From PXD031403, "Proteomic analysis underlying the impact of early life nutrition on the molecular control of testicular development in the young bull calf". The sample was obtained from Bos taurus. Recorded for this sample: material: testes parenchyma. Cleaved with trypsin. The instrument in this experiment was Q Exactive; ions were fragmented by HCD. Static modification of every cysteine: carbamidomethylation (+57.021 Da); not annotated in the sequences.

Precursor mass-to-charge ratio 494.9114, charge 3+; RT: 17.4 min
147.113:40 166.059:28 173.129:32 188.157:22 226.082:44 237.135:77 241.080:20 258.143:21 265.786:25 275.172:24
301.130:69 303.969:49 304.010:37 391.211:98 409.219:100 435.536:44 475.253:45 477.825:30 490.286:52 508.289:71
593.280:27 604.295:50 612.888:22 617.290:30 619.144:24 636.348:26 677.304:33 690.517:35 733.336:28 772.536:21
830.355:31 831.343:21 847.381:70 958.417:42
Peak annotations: b4 = 409.219 | b4-H2O = 391.211 | b2 = 237.135 | b5 = 508.289 | y7 = 847.381 | y5 = 604.295 | y4 = 475.253 | y8-NH3 = 958.417 | y1 = 147.113 | y7-NH3 = 830.355 | y6 = 733.336 | b6 = 636.348 | y2 = 275.172 | y2-NH3 = 258.143
Sequence: HVATVQNEEEAQK, probability 99%
Monoisotopic mass: 1481.7110 Da
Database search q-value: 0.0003
Measured neutral mass: 1481.712 Da
Order not shown by the fragments: H1-V2, A3-T4, E10-A11